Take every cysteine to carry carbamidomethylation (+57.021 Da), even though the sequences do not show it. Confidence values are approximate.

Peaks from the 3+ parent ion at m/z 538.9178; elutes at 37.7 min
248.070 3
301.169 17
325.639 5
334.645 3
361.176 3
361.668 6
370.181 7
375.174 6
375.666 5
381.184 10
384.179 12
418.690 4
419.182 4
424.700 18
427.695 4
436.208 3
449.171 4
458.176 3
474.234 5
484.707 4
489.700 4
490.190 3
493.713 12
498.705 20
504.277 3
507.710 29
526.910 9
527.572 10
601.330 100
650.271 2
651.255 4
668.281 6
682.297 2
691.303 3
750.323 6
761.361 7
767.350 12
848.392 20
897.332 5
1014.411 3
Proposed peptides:
1. QCHELVSCPGNVSK (0.90)
Mods: only the fixed ones | Monoisotopic mass: 1613.7290 Da | Mass error: +1.6 ppm | Share of listed intensity explained: 81% | Cleavages seen: 6 of 13 | Protein: Pro-epidermal growth factor (Egf, P01132) | Protein positions: 400-413 | Protein's organism: Mus musculus | Measured neutral mass: 1613.732 Da | Order taken from the database: Q1-L5, G10-V12, S13-K14
Marked peaks:
m/z 248.07: int(SC)
m/z 301.17: y6 2+
m/z 325.64: b5-H2O 2+
m/z 334.65: b5 2+
m/z 375.17: b6-H2O 2+
m/z 375.67: b6-NH3 2+
m/z 381.18: y7 2+
m/z 384.18: b6 2+
m/z 418.69: b7-H2O 2+
m/z 419.18: b7-NH3 2+
m/z 424.70: y8 2+
m/z 427.70: b7 2+
m/z 474.23: y9 2+
m/z 498.71: b8-H2O 2+
m/z 504.28: y5
m/z 507.71: b8 2+
m/z 601.33: y6
m/z 650.27: b5-H2O
m/z 651.26: b5-NH3
m/z 668.28: b5
m/z 682.30: b12-H2O 2+
m/z 691.30: b12 2+
m/z 750.32: b6-NH3
m/z 761.36: y7
m/z 767.35: b6
m/z 848.39: y8
m/z 1014.41: b8

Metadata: The sample was obtained from Mus musculus. Conditions of this sample: genotype: humanized sickle cell disease (Townes); material: urinary exosomes. Enzyme used for proteolysis: trypsin. Fragmentation by CID; spectra measured on LTQ Orbitrap.